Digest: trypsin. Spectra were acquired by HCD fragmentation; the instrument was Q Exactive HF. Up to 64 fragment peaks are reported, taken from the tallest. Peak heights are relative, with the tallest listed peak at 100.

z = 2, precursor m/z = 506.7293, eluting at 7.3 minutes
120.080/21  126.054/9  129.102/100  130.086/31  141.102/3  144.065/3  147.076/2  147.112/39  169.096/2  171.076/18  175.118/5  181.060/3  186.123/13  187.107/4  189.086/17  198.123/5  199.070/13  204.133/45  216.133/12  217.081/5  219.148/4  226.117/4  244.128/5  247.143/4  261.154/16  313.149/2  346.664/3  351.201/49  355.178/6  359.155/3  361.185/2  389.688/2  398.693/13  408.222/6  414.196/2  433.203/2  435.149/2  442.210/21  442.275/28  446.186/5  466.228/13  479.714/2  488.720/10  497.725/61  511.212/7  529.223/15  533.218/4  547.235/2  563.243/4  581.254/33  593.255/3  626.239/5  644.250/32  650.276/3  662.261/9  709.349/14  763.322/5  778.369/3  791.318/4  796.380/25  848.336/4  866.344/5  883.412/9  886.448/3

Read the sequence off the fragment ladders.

Since the precursor at m/z 506.7293 has charge 2+, its neutral mass is 1011.444 Da.

Beginning at water plus a proton (19.018), read the y ions from the C-terminus:
y1 147.112: +128.094 = K
y2 204.133: +57.021 = G
y3 351.201: +147.068 = F
y4 466.228: +115.027 = D
y5 581.254: +115.026 = D
y6 709.349: +128.095 = K
y7 796.380: +87.031 = S
y8 883.412: +87.032 = S
The whole peptide (MH+) lies 129.04 above the last y ion, matching E

We read the b series from the N-terminus, starting from a proton (1.007):
b2 217.081: +216.074 = a gap that could be D + T, or E + S
b? 547.235: +330.154 = a gap (residues unknown)
b? 662.261: +115.026 = D
b? 866.344: +204.083 = a gap that could be F + G
MH+ less water exceeds the last b ion by 128.10, corresponding to K

Sequence matched: ESSKDDFGK (theoretical mass 1011.451 Da).

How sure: high
Fragment assignments:
  120.080 imm(F)
  129.102 y1-H2O+
  130.086 y1-NH3+
  147.112 y1+
  186.123 y2-H2O+
  187.107 y2-NH3+
  189.086 a2+
  198.123 internal-SK-H2O
  199.070 b2-H2O+
  204.133 y2+
  216.133 internal-SK
  217.081 b2+
  244.128 internal-KD
  346.664 y6-NH3++
  351.201 y3+
  355.178 y6++
  359.155 internal-KDD
  389.688 y7-H2O++
  398.693 y7++
  414.196 b4-H2O+
  433.203 y8-H2O++
  435.149 internal-DDFG
  442.210 y8++
  446.186 internal-SKDD
  466.228 y4+
  497.725 precursor-H2O++
  529.223 b5-H2O+
  547.235 b5+
  563.243 y5-H2O+
  581.254 y5+
  644.250 b6-H2O+
  662.261 b6+
  709.349 y6+
  778.369 y7-H2O+
  791.318 b7-H2O+
  796.380 y7+
  848.336 b8-H2O+
  866.344 b8+
  883.412 y8+